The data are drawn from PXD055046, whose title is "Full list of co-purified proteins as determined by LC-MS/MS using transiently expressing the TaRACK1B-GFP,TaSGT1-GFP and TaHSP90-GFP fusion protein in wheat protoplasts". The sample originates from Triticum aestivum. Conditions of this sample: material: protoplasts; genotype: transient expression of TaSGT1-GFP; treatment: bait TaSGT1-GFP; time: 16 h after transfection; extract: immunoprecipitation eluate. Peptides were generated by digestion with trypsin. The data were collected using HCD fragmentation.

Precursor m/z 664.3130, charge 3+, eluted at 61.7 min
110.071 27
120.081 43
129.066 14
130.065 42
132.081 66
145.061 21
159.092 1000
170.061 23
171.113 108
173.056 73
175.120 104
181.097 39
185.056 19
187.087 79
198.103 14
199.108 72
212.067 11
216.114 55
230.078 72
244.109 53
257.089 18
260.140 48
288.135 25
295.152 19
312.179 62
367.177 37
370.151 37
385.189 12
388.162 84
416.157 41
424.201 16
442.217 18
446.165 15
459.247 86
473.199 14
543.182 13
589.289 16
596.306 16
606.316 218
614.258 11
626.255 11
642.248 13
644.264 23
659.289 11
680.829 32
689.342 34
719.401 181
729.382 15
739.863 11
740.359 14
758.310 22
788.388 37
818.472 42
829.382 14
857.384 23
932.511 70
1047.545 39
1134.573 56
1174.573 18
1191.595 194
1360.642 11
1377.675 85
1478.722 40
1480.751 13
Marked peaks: imm H = 110.071; imm F = 120.081; a2 = 145.061; imm W = 159.092; int(PT-CO) = 171.113; b2 = 173.056; y1 = 175.120; int(PT-H2O) = 181.097; int(PT) = 199.108; b3-H2O = 212.067; int(GW-CO) = 216.114; b3 = 230.078; int(GW) = 244.109; int(TW-CO) = 260.140; int(TW) = 288.135; y2-NH3 = 295.152; y2 = 312.179; int(WPT-H2O) = 367.177; int(WPT) = 385.189; a4 = 388.162; b4 = 416.157; y3-NH3 = 442.217; int(WGSD) = 446.165; y3 = 459.247; y4-NH3 = 589.289; y10 2+ = 596.306; y4 = 606.316; b6 = 614.258; y11-NH3 2+ = 680.829; y11 2+ = 689.342; y5 = 719.401; y12 2+ = 739.863; y12 2+ isotope = 740.359; y13 2+ = 788.388; y6 = 818.472; y7 = 932.511; y8 = 1047.545; y9 = 1134.573; y10-NH3 = 1174.573; y10 = 1191.595; y11-NH3 = 1360.642; y11 = 1377.675; y12 = 1478.722
Putative IDs:
- DGGWPTWGSDNVIFFHR (confidence 0.99)
Modifications: none
Elemental formula: C93H123N25O25
Calculated mass: 1989.9122 Da
Bonds covered: 15 of 16
Measured neutral mass: 1989.917 Da
Residues whose order the peaks leave open: D1-G2